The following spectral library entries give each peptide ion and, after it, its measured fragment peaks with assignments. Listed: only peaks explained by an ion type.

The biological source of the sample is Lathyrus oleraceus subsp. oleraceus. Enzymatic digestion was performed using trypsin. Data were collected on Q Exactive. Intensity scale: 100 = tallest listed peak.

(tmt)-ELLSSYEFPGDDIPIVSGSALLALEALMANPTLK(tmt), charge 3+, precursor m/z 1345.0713
183.149 ... 26 = internal IP-CO
185.129 ... 7 = internal AL
211.144 ... 43 = internal IP
230.170 ... 38 = cleaved tag
270.108 ... 8 = internal PGD
310.213 ... 16 = internal PIV
314.171 ... 6 = internal ALE
359.212 ... 14 = b(1)
376.276 ... 52 = y(1)
385.135 ... 44 = internal PGDD
397.244 ... 7 = internal PIVS
472.297 ... 19 = b(2)
489.360 ... 20 = y(2)
498.219 ... 8 = internal PGDDI
585.381 ... 25 = b(3)
669.448 ... 6 = y(4)-H2O
672.413 ... 16 = b(4)
687.460 ... 100 = y(4)
741.434 ... 14 = b(5)-H2O
759.446 ... 16 = b(5)
784.477 ... 7 = y(5)-NH3
801.503 ... 42 = y(5)
872.540 ... 37 = y(6)
894.513 ... 9 = a(6)
904.497 ... 7 = b(6)-H2O
922.508 ... 20 = b(6)
1003.584 ... 20 = y(7)
1023.559 ... 7 = a(7)
1051.551 ... 64 = b(7)
1116.666 ... 6 = y(8)
1170.626 ... 13 = a(8)
1187.709 ... 9 = y(9)
1198.622 ... 88 = b(8)
1467.729 ... 5 = b(11)
1582.749 ... 17 = b(12)
1695.831 ... 33 = b(13)
How sure: very high, 99%

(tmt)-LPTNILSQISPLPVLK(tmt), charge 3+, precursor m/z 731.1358
157.098 ... 3 = internal SP-CO
169.134 ... 16 = internal PV-CO
183.113 ... 2 = internal LS-H2O
183.149 ... 12 = internal PL-CO
185.092 ... 5 = internal SP
197.129 ... 14 = internal PV
201.123 ... 5 = internal LS
211.144 ... 6 = internal PL
216.098 ... 10 = internal TN
230.170 ... 33 = cleaved tag
280.165 ... 3 = internal ISP-H2O
298.176 ... 3 = internal ISP
308.197 ... 2 = internal PLP
310.211 ... 2 = internal LPV
311.171 ... 5 = internal TNI-H2O
313.150 ... 6 = internal PTN
315.259 ... 9 = a(1)
329.182 ... 3 = internal TNI
343.255 ... 29 = b(1)
376.276 ... 33 = y(1)
426.234 ... 5 = internal PTNI
489.360 ... 50 = y(2)
523.344 ... 3 = b(3)-H2O
541.355 ... 6 = b(3)
588.428 ... 11 = y(3)
627.402 ... 7 = a(4)
637.387 ... 9 = b(4)-H2O
655.398 ... 100 = b(4)
685.481 ... 81 = y(4)
740.487 ... 17 = a(5)
768.481 ... 74 = b(5)
798.565 ... 6 = y(5)
881.566 ... 22 = b(6)
895.617 ... 21 = y(6)
940.600 ... 2 = a(7)
950.587 ... 9 = b(7)-H2O
968.597 ... 14 = b(7)
982.650 ... 10 = y(7)
1078.648 ... 7 = b(8)-H2O
1096.654 ... 10 = b(8)
How sure: very high, 99%